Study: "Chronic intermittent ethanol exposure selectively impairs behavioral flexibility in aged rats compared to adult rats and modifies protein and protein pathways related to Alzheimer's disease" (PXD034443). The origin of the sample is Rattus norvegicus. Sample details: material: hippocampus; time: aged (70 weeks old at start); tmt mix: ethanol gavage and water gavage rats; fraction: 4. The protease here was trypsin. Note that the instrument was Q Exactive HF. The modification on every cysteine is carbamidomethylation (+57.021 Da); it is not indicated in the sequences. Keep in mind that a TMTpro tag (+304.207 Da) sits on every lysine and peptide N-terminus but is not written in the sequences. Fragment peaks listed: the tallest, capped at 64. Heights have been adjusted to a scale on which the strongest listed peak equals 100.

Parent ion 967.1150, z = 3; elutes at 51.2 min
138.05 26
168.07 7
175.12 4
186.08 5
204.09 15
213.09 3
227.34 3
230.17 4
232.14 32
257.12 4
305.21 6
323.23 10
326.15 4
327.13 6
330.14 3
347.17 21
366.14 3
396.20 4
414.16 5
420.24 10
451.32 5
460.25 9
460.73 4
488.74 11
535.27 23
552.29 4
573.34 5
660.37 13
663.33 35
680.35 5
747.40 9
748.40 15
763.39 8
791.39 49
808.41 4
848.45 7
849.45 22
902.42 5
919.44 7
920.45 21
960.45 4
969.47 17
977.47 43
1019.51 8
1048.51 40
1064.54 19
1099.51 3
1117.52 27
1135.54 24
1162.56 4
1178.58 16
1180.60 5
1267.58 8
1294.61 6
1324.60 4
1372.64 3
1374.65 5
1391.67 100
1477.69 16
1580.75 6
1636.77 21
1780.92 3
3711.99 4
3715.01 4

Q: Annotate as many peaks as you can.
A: 175.12 (y1), 232.14 (y2), 347.17 (y3), 460.25 (y4), 573.34 (y5), 660.37 (y6), 747.40 (y7), 848.45 (y8), 420.24 (b1), 535.27 (b2), 663.33 (b3), 791.39 (b4), 919.44 (b5), 330.14 (y3-NH3), 1372.64 (y13-NH3), 902.42 (b5-NH3), 763.39 (a4), 257.12 (internal-QGA), 327.13 (internal-PDN), 414.16 (internal-SPDN), 305.21 (cleaved tag)

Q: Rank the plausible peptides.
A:
- DDQQQGASMGTSPDNSQTSSLIDGR: 99%

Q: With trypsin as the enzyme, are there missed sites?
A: No missed cleavages.

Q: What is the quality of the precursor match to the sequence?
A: Calculation gives m/z 967.1147, hence an error of +0.3 ppm.

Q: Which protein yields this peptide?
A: Long-chain-fatty-acid--CoA ligase ACSBG1 (Acsbg1, Q924N5), residues 23 to 47.

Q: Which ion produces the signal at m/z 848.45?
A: The annotation at m/z 848.45 is y8, which stands for the last 8 residues (TSSLIDGR), charge 1+.